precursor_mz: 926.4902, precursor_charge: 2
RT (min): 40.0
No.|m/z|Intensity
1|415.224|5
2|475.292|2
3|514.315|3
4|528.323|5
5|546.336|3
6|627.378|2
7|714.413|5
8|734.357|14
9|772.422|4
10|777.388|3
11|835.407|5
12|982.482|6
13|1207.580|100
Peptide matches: {"TILFAVPGAFTPTC[Propionamide]SQK": "very weak, 35%", "another sequence or form": "moderate, 65%"}
Observed mass: 1850.966 Da
Fragment matches:
475.292 → b4
528.323 → b5-H2O
546.336 → b5
627.378 → b6-H2O
734.357 → y6
835.407 → y7
982.482 → y8
1207.580 → y11

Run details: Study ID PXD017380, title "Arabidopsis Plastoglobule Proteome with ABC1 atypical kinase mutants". Material from Arabidopsis thaliana was analysed. Proteins were subjected to digestion with trypsin. The data come from Q Exactive.